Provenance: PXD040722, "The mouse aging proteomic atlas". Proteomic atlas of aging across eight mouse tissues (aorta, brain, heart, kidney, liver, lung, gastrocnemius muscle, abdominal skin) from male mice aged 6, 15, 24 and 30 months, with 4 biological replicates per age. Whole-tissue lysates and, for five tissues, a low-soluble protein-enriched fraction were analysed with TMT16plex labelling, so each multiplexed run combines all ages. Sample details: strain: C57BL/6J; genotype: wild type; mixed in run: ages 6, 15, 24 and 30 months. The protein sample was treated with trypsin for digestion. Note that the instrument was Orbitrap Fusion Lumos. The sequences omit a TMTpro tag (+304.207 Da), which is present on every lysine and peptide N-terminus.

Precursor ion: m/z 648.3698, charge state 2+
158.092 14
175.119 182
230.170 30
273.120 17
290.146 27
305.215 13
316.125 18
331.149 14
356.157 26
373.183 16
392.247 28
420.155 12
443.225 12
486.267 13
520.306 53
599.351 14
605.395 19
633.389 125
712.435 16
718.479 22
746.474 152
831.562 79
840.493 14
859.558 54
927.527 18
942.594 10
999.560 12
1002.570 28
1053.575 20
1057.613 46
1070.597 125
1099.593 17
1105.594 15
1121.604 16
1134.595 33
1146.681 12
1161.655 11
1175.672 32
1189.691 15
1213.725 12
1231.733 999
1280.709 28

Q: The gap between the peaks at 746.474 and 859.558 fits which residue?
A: For a gap of 113.084, the match is leucine or isoleucine (L/I), with residue mass 113.084.

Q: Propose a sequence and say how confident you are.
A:
1. SQLLIM[Oxidation]DR | highly likely

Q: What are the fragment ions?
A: y1-17 158.092, y1 175.119, y2-17 273.120, y2 290.146, whole tag 305.215, y3-64 373.183, b1 392.247, y3-17 420.155, y4-64 486.267, b2 520.306, y5-64 599.351, a3 605.395, b3 633.389, y6-64 712.435, a4 718.479, b4 746.474, a5 831.562, y7-64 840.493, b5 859.558, b6-64 942.594

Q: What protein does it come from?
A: Syntaxin-binding protein 2 (Stxbp2, Q64324), residues 228 to 235.

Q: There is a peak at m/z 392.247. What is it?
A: The identity of the m/z 392.247 peak is b1: the first residue (S), charge 1+.